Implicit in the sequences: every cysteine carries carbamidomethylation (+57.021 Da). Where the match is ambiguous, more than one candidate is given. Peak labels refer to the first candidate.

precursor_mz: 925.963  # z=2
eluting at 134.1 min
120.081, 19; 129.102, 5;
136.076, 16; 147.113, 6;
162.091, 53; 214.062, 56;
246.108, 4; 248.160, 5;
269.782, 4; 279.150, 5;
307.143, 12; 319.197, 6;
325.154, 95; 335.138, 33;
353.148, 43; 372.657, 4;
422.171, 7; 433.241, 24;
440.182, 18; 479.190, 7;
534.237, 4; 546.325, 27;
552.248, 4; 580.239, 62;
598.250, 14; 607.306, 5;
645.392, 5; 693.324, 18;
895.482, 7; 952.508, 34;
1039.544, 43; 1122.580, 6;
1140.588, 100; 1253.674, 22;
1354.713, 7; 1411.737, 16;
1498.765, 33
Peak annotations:
120.08 → immonium F
129.10 → y1-18
136.08 → immonium Y
147.11 → y1
162.09 → a1
246.11 → int. SGT
248.16 → y2
319.20 → y3
325.15 → a2
335.14 → b2-18
353.15 → b2
422.17 → b3-18
433.24 → y4
440.18 → b3
479.19 → b4-18
546.33 → y5
580.24 → b5-18
598.25 → b5
645.39 → y6
693.32 → b6-18
895.48 → y8
952.51 → y9
1039.54 → y10
1122.58 → y11-18
1140.59 → y11
1253.67 → y12
1354.71 → y13
1411.74 → y14
1498.77 → y15
First choice: (ac)-FYSGTITSGSYVLNATK (85%) / none of these (15%)
Elemental formula: C84H127N19O28
Backbone bonds with an ion: 14 of 16
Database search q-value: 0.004
Source protein: Elongation factor G (fusA, B9L7K0)
Position in protein: 331-347
Measured neutral mass: 1849.911 Da

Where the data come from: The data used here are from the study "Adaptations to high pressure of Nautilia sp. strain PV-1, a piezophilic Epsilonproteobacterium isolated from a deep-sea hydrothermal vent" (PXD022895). The sample material stems from Nautilia sp. PV-1. Recorded for this sample: strain: PV-1; material: cells; genome: NZ_CP026530. For digestion, trypsin was used. The data come from Q Exactive HF.